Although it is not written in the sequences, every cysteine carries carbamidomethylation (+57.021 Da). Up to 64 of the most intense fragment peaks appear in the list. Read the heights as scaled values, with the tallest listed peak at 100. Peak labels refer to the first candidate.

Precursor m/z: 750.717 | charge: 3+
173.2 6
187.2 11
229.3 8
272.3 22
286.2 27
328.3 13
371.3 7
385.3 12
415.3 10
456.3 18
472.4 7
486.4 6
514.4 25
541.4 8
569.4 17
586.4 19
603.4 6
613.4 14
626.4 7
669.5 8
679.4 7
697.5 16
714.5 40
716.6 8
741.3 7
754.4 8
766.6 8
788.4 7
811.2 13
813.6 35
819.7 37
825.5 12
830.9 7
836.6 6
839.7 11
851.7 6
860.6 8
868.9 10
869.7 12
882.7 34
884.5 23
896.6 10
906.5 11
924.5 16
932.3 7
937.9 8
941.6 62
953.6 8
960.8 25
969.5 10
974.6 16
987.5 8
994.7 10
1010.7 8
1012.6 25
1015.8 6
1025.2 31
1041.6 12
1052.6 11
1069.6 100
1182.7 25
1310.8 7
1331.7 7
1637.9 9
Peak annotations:
272.3	y2 +PR
371.3	y3 +V
472.4	y4 +T
586.4	y5 +N
714.5	y6 +Q
813.6	y7 +V
884.5	y8 +A
941.6	y9 +G
1012.6	y10 +A
1069.6	y11 +G
1182.7	y12 +L
1310.8	y13 +Q
1637.9	y16 +PDD
819.7	y16 2+
868.9	y17 2+ +V
187.2	b2 +DA
286.2	b3 +V
385.3	b4 +V
514.4	b5 +E
613.4	b6 +V
825.5	b8 +PD
569.4	y5-NH3
697.5	y6-NH3
994.7	y10-H2O
1052.6	y11-NH3
486.4	a5
924.5	y18-H2O 2+ or y9-NH3
Suggested sequence: DAVVEVPDDQLGAGAVQNTVPR (0.99)
Elemental formula: C95H156N28O35; Monoisotopic mass: 2249.1288 Da; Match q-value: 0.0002; Observed mass: 2249.129 Da; Stretches of unproven order: D1-A2, P7-D8, P21-R22

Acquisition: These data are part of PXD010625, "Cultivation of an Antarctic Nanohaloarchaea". Sample details: run type: fraction series; organism: Candidatus Nanohaloarchaeum antarcticus with Halorubrum lacusprofundi (enrichment co-culture); material: cells (whole cell protein extract); extract: SDS-PAGE gel slice, in-gel trypsin digest; fraction: gel slice below 52 kDa. Enzymatic digestion was performed using trypsin. What were the spectra measured on? Orbitrap Fusion Lumos. Fragments were measured at unit resolution, so match them within 0.5 m/z.